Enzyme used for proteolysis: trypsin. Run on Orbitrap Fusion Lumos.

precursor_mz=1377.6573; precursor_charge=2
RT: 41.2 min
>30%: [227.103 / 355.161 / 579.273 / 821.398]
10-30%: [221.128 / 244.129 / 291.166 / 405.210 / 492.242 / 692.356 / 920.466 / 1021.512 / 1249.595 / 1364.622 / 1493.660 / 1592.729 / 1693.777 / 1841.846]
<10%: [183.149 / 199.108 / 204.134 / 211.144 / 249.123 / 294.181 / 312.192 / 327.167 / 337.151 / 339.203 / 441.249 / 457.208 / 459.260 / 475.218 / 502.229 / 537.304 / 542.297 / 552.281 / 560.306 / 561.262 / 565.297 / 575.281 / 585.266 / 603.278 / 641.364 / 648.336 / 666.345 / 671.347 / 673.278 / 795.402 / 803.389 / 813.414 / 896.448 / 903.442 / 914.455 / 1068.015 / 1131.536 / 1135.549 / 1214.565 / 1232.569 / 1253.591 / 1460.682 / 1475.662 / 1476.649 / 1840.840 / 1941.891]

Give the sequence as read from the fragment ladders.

Neutral precursor mass: 2753.300 Da, from m/z 1377.6573 at charge 2+.

y ladder from the C-terminus, baseline water + proton = 19.018:
y2 204.134: +185.116 = maybe G + K; order not shown
y3 291.166: +87.032 = S
y4 405.210: +114.044 = N
y5 492.242: +87.032 = S
y6 579.273: +87.031 = S
y7 692.356: +113.083 = L/I
y8 821.398: +129.042 = E
y9 920.466: +99.068 = V
y10 1021.512: +101.046 = T
y11 1135.549: +114.037 = N
y12 1249.595: +114.046 = N
y13 1364.622: +115.027 = D
y14 1493.660: +129.038 = E
y15 1592.729: +99.069 = V
y16 1693.777: +101.048 = T
y17 1840.840: +147.063 = F
y18 1941.891: +101.051 = T
Beyond the last y ion, up to the whole peptide (MH+): 812.42 = a gap (residues unknown)

For the b series, read from the N-terminus and start from a proton (1.007):
b2 249.123: +248.116 = maybe F + T; order not shown
b4 475.218: +226.095 = maybe E + P; order not shown
b5 603.278: +128.060 = Q
b7 813.414: +210.136 = maybe L/I + P; order not shown
b8 914.455: +101.041 = T

From these steps alone: <248.116><226.095>Q<210.136>TFTVEDNNTVELSSNS<185.116>. Leu and Ile weigh the same, so both are written L.

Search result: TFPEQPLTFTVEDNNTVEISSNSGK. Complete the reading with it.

248.116 Da is TF, whose residues add up to 248.116.
226.095 Da is PE, whose residues add up to 226.095.
210.136 Da is PL, whose residues add up to 210.137.
185.116 Da is GK, whose residues add up to 185.116.
Peptide mass: 2753.303 Da (calculated).

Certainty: confident, 99%
Interpreted peaks: internal-PL-28 183.149, internal-PE-28 199.108, y2 204.134, internal-PL 211.144, a2 221.128, internal-PE 227.103, b2 249.123, y3 291.166, internal-PLT-18 294.181, internal-PLT 312.192, internal-PEQ-18 337.151, internal-QPL 339.203, internal-PEQ 355.161, y4 405.210, b4-18 457.208, internal-PLTF 459.260, b4 475.218, y5 492.242, internal-FPEQ 502.229, internal-PLTFT 560.306, y6-18 561.262, internal-PEQPL 565.297, a5 575.281, y6 579.273, b5-18 585.266, b5 603.278, internal-PEQPLT 666.345, y7 692.356, b7-18 795.402, y8-18 803.389, b7 813.414, y8 821.398, b8-18 896.448, y9-17 903.442, b8 914.455, y9 920.466, y10 1021.512, y20-17^2 1068.015, y21-18^2 1131.536, y11 1135.549, y12-17 1232.569, y12 1249.595, y23^2 1253.591, y13 1364.622, y14-18 1475.662, y14-17 1476.649, y14 1493.660, y15 1592.729, y16 1693.777, y17 1840.840, y17 M+1 1841.846, y18 1941.891